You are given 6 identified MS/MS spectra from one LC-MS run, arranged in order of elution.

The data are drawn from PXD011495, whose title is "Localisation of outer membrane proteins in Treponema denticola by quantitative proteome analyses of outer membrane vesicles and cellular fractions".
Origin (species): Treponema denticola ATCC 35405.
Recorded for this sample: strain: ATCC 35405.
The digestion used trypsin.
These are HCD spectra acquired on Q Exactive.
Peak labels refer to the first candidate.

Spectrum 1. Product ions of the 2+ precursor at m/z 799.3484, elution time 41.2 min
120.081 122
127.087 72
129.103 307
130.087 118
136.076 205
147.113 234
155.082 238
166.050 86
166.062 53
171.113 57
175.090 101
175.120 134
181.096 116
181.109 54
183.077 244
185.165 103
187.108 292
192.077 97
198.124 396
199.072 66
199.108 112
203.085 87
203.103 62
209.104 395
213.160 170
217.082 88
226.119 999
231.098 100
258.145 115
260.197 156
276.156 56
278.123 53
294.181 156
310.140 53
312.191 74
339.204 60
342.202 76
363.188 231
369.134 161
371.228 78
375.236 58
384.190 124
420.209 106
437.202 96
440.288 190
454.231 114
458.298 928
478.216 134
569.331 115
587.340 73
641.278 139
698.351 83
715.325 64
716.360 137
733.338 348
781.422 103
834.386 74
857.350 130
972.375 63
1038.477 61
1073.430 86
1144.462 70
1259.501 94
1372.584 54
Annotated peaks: y1-H2O at 129.103, y1-NH3 at 130.087, imm. Y at 136.076, y1 at 147.113, a2 at 198.124, b2 at 226.119, y2-H2O at 258.145, y2 at 276.156, b3 at 339.204, y3 at 363.188, b4-NH3 at 437.202, b4 at 454.231, y4 at 478.216, y5 at 641.278, y7 at 857.350, y8 at 972.375, y9 at 1073.430, y10 at 1144.462, y11 at 1259.501, y12 at 1372.584
Peptide candidates: {"(+26)-AQLDATDSEYDSEK": "85%"}
Modified residues: an acetaldehyde adduct on the N-terminus
Precursor mass error: +2.0 ppm
Residues whose order the peaks leave open: A1-Q2, S8-E9

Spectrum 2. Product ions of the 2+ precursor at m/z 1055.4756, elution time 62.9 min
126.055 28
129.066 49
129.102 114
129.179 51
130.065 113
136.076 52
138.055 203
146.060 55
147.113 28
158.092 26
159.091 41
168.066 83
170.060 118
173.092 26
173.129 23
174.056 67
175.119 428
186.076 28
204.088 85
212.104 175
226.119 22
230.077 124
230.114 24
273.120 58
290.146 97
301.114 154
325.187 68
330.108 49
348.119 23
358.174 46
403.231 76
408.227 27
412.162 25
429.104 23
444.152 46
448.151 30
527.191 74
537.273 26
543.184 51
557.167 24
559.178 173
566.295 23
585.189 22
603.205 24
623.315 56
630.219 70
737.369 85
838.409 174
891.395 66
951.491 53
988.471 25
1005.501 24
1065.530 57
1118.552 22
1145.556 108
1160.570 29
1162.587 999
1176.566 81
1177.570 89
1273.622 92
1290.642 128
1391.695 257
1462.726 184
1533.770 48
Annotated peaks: imm. Y at 136.076, y1-NH3 at 158.092, imm. W at 159.091, int. AT at 173.092, y1 at 175.119, int. PN at 212.104, int. QP at 226.119, int. ND at 230.077, int. TQ at 230.114, y2-NH3 at 273.120, y2 at 290.146, int. NDA at 301.114, int. PNI at 325.187, b2-H2O at 330.108, b2 at 348.119, y3 at 403.231, b3-H2O at 444.152, b4-H2O at 559.178, y4 at 566.295, y5 at 623.315, b5-H2O at 630.219, y7 at 838.409, y8 at 951.491, y9 at 1065.530, y10-NH3 at 1145.556, y10 at 1162.587, y11-NH3 at 1273.622, y11 at 1290.642, y12 at 1391.695, y13 at 1462.726, y14 at 1533.770
Peptide candidates: {"EW(diox)NDAATQPNITNGYIDR": "90%"}
Modified residues: dioxidation on W2
Precursor mass error: -1.6 ppm
Residues whose order the peaks leave open: E1-W2, N3-D4, T12-N13

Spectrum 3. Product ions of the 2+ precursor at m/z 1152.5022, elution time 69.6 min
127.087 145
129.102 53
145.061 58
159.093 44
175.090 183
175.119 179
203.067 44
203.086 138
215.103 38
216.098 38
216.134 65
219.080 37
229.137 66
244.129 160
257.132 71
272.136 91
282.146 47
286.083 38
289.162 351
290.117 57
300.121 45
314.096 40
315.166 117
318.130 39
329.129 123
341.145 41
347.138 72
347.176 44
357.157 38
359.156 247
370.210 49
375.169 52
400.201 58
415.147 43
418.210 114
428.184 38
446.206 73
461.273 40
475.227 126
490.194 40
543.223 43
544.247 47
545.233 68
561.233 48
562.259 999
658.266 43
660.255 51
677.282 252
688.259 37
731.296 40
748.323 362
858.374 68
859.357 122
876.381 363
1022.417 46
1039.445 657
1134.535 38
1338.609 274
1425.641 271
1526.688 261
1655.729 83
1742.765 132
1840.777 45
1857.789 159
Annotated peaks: int. SG at 145.061, imm. W at 159.093, a2 at 175.090, y1 at 175.119, int. DS at 203.067, b2 at 203.086, int. VD at 215.103, int. MS at 219.080, int. SGV at 244.129, y2-NH3 at 272.136, y2 at 289.162, b3 at 290.117, int. SET-H2O at 300.121, int. SET at 318.130, b4-H2O at 329.129, b4 at 347.138, int. TSW-H2O at 357.157, int. SGVD at 359.156, int. TSW at 375.169, a5 at 418.210, b5 at 446.206, y4 at 475.227, b6-H2O at 543.223, y5-H2O at 544.247, y5-NH3 at 545.233, b6 at 561.233, y5 at 562.259, y6-NH3 at 660.255, y6 at 677.282, y7-NH3 at 731.296, y7 at 748.323, y8-H2O at 858.374, y8-NH3 at 859.357, y8 at 876.381, y9-NH3 at 1022.417, y9 at 1039.445, y11 at 1338.609, y12 at 1425.641, y13 at 1526.688, y14 at 1655.729, y15 at 1742.765, y16-NH3 at 1840.777, y16 at 1857.789
Peptide candidates: {"AMSGVDSETSWLYQADSGENR at M+1": "99%"}
Modified residues: none
Residues whose order the peaks leave open: A1-M2, W11-L12, G18-E19

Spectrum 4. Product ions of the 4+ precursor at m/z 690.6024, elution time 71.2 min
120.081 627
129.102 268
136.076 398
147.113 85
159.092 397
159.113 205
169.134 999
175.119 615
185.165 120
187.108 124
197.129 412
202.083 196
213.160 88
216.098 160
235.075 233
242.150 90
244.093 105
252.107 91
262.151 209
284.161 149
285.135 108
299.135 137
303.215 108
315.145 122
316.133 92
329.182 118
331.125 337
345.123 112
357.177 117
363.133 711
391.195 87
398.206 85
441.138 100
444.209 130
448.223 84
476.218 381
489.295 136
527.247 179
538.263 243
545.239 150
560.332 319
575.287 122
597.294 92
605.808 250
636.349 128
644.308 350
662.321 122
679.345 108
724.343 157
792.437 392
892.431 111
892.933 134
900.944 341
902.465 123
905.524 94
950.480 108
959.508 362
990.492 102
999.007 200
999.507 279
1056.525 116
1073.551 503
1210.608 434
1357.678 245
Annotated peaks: imm. F at 120.081, imm. W at 159.092, int. VS-CO at 159.113, int. VP-CO at 169.134, y1 at 175.119, int. LV-CO at 185.165, int. VS at 187.108, int. VP at 197.129, int. SN at 202.083, int. LV at 213.160, int. SQ at 216.098, b2 at 235.075, int. QL at 242.150, int. NE at 244.093, int. HN at 252.107, int. SVP at 284.161, int. FH at 285.135, b3-CH4SO at 299.135, y2 at 303.215, int. SQL at 329.182, int. SNE at 331.125, b3-H2O at 345.123, int. NEL at 357.177, b3 at 363.133, int. PVSN at 398.206, int. SNEL at 444.209, a4 at 448.223, b4 at 476.218, y3 at 489.295, int. PVSNE at 527.247, y4 at 560.332, b5 at 575.287, y10-NH3++ at 597.294, y10++ at 605.808, b6-H2O at 644.308, b6 at 662.321, y11++ at 679.345, y15-NH3++ at 892.431, y15-NH3++ iso1 at 892.933, y15++ at 900.944, y16++ at 950.480, y8 at 959.508, y17-NH3++ at 990.492, y17++ at 999.007, y17++ iso1 at 999.507, y9-NH3 at 1056.525, y9 at 1073.551, y10 at 1210.608, y11 at 1357.678
Peptide candidates: {"M(ox)SQLVSVPVSNELFHNGNVEAWKR at M+2": "99%"}
Modified residues: oxidation on M1
Residues whose order the peaks leave open: M1-S2, S10-L13, G17-E20

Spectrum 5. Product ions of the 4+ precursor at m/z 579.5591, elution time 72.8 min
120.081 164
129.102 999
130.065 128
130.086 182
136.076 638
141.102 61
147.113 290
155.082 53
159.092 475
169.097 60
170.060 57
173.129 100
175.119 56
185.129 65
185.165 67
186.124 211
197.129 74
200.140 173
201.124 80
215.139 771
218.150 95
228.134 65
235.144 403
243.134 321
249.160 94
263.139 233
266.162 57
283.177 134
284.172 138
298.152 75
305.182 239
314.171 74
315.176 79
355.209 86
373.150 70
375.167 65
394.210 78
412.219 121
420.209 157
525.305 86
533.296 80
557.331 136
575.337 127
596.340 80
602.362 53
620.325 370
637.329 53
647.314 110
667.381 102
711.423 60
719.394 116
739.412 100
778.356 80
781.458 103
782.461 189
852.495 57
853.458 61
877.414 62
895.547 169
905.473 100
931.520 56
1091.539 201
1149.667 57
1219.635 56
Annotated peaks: y1-H2O at 129.102, y1-NH3 at 130.086, y1 at 147.113, imm. W at 159.092, y2-H2O at 200.140, y2-NH3 at 201.124, a2 at 215.139, y2 at 218.150, b2 at 243.134, int. PGK at 283.177, y3 at 305.182, int. ELA at 314.171, int. GEW at 373.150, int. EPGK at 412.219, y4 at 420.209, b5 at 525.305, y5 at 533.296, int. PGKELA at 596.340, y6 at 620.325, y7 at 719.394, y8 at 905.473, y10 at 1091.539, y11 at 1219.635
Peptide candidates: {"IEPGKELAAWKGEWVSLDSAK at M+1": "99%"}
Modified residues: none
Residues whose order the peaks leave open: I1-E2, P3-K5, E6-W10, G12-E13

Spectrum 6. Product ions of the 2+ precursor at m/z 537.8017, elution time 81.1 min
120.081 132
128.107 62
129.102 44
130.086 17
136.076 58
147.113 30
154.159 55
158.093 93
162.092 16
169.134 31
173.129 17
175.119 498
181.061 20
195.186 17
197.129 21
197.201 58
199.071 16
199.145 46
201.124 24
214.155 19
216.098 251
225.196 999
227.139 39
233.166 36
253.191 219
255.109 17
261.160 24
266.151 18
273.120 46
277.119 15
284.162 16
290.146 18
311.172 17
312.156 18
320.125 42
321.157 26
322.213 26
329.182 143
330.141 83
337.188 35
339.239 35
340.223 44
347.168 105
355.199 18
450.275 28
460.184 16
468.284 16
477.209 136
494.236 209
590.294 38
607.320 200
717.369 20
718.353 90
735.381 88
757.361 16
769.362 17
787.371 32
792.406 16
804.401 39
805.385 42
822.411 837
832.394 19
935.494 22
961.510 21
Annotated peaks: imm. F at 120.081, y1-NH3 at 158.093, int. LS-CO at 173.129, y1 at 175.119, int. LS at 201.124, int. SQ at 216.098, a2 at 225.196, int. LF-CO at 233.166, b2 at 253.191, int. LF at 261.160, y2-NH3 at 273.120, y2 at 290.146, int. LSQ-H2O at 311.172, int. FGD at 320.125, b3-H2O at 322.213, int. LSQ at 329.182, y3-NH3 at 330.141, b3 at 340.223, y3 at 347.168, b4-H2O at 450.275, b4 at 468.284, y4-NH3 at 477.209, y4 at 494.236, y5-NH3 at 590.294, y5 at 607.320, y6-H2O at 717.369, y6-NH3 at 718.353, y6 at 735.381, y7-H2O at 804.401, y7-NH3 at 805.385, y7 at 822.411, y8 at 935.494
Peptide candidates: {"(+26)-LLSQLFGDR": "85%"}
Modified residues: an acetaldehyde adduct on the N-terminus
Precursor mass error: +1.8 ppm
Residues whose order the peaks leave open: none